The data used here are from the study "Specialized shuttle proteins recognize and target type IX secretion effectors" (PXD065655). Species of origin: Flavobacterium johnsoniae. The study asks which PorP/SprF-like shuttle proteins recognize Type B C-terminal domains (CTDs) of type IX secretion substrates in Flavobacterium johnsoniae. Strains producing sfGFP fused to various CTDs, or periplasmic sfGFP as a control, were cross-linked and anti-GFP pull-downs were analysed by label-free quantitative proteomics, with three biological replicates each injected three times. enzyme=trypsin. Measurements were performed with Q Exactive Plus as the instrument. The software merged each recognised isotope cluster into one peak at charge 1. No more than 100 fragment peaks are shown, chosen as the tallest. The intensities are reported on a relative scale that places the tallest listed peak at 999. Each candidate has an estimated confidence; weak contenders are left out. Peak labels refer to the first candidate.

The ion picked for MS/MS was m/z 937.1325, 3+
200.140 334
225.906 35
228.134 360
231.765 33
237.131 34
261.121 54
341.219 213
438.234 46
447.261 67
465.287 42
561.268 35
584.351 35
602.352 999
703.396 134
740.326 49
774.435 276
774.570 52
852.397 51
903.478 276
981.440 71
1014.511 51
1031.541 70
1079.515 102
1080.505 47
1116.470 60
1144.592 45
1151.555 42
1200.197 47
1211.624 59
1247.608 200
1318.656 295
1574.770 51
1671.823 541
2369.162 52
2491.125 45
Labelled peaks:
mz,ion
602.352,y6
703.396,y7 +T
774.435,y8 +A
903.478,y9 +E
1031.541,y10 +Q
1247.608,y12 +SE
1318.656,y13 +A
228.134,b2 +NI
341.219,b3 +I
1079.515,b10
1014.511,y10-NH3
200.140,a2
447.261,internal GLYL
Peptide matches:
- NIIASC(+57.02)SGLYLEAVASEQEATPGSTIK (0.90)
Precursor error: -3.4 ppm
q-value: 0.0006
Residues the ladder does not order: N1-I2, A4-Y10, L11-V14, S16-E17, P22-K27